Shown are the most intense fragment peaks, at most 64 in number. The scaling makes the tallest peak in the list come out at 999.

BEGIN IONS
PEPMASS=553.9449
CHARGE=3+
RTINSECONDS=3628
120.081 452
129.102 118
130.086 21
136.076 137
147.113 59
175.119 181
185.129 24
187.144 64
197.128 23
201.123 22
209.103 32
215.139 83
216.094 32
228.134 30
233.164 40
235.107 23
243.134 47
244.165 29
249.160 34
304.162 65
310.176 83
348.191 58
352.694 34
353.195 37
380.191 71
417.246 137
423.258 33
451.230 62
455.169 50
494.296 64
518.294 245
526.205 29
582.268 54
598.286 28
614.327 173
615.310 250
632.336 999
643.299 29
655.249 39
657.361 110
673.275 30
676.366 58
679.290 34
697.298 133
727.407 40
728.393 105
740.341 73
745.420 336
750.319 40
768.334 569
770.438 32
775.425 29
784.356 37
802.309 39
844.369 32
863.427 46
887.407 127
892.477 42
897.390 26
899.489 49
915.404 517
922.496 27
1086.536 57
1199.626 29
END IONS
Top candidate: LEHAMDAFINTLER 99%
PTMs: none
Elemental formula: C72H114N20O23S
Theoretical neutral mass: 1658.8086 Da
Protein match: Amidase domain-containing protein (SMACR_06652, A0A8S8ZT50)
Residues: 285-298
Precursor neutral mass: 1658.813 Da
Residues the ladder does not order: L1-E2
Assignments: immonium F at 120.081 | y1 at 175.119 | int(HA) at 209.103 | a2 at 215.139 | int(IN) at 228.134 | b2 at 243.134 | y2 at 304.162 | b3 at 380.191 | y3 at 417.246 | b4 at 451.230 | int(HAMD) at 455.169 | y4 at 518.294 | b5 at 582.268 | y5-H2O at 614.327 | y5-NH3 at 615.310 | y5 at 632.336 | b6-H2O at 679.290 | b6 at 697.298 | y6-H2O at 727.407 | y6-NH3 at 728.393 | a7 at 740.341 | y6 at 745.420 | b7-H2O at 750.319 | b7 at 768.334 | a8 at 887.407 | b8-H2O at 897.390 | b8 at 915.404
Apparently also in the isolation window: KLTSKPSNDDLLEIYALYK, charge 4, m/z 553.55; its peaks: y1 at 147.113 | y2 at 310.176 | y3 at 423.258 | y4 at 494.296 | y5 at 657.361 | y7 at 899.489 | b10 at 1086.536 | b11 at 1199.626

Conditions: This sample is of Sordaria macrospora origin. Experimental condition: strain: R19027 (wild type); genotype: wild type; genome: PRJNA391581; material: mycelium; time: 7 days; medium: BMM liquid medium; method: trypsin digestion, pH 8. Protease used: trypsin.